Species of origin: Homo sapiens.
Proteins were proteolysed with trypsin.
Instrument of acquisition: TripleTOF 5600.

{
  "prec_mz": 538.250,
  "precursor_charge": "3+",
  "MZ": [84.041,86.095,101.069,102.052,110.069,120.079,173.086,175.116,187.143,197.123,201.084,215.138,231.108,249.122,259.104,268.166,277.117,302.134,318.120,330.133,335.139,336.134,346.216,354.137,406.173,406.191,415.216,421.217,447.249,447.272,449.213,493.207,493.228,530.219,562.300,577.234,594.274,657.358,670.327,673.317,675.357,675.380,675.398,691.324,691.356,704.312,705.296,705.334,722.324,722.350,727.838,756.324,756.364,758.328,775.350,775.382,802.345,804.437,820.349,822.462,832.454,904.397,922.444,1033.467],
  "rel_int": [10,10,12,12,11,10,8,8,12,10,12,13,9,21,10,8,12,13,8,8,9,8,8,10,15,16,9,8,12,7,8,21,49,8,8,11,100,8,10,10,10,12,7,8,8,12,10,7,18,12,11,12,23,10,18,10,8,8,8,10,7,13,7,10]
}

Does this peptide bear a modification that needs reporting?
Yes. Modification list: carbamidomethylation on C13.

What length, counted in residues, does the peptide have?
14 residues.

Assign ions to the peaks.
ion	m/z
y1 +R	175.116
y3 +AC(+57.02)	406.191
y4 +S	493.228
y5 +T	594.274
y6 +Q	722.324
b2 +LT	215.138
b4 +AE	415.216
b6 +FE	691.324
y2-NH3	318.120
y5-NH3	577.234
y6-H2O	704.312
y6-NH3	705.296
y7-H2O	775.350
y8-H2O	904.397
b3-H2O	268.166
b6-H2O	673.317
a2	187.143
int. EF-CO	249.122
int. EF	277.117
int. TAE	302.134
Imm-L/I	86.095
Imm-F	120.079

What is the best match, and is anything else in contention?
LTAEFEEAQTSAC(+57.02)R
Match confidence: 99%

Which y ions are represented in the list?
y1, y3, y4, y5 and y6.